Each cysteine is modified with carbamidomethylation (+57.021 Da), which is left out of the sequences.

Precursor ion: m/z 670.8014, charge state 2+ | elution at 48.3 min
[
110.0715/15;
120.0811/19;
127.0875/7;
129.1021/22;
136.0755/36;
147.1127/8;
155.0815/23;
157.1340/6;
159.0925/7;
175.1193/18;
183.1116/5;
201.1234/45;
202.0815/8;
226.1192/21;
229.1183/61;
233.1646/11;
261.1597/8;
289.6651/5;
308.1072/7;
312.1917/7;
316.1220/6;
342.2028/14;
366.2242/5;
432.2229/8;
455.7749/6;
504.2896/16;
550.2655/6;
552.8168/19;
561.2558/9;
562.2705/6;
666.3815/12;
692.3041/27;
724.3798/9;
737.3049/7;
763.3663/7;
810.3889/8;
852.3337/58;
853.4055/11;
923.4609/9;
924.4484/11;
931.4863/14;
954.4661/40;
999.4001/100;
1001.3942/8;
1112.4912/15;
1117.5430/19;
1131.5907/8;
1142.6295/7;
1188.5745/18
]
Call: DLIFCMEQER [almost certain]
PTMs: only the fixed ones
Elemental formula: C56H89N15O19S2
Calculated monoisotopic mass: 1339.5901 Da
Source protein: Transcription initiation factor TFIID subunit 4B (TAF4B, Q92750)
Residues: 839-848
Taxon: Homo sapiens
Order not fixed by the main ion series: D1-L2, M6-E7, Q8-E9
Peak labels: immonium F 120.08, y1 175.12, a2 201.12, b2 229.12, IF-CO internal 233.16, IF internal 261.16, FC internal 308.11, b3 342.20, y3 432.22, y5 692.30, y6 852.33, y7 999.40, y8 1112.49

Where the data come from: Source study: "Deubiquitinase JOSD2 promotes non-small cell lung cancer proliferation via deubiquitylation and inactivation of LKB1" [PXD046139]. Organism of origin: Homo sapiens. Sample conditions: material: cell lysate affinity pull-down. Protease for the digest: trypsin. Spectra were acquired by HCD fragmentation; the instrument was Q Exactive Plus.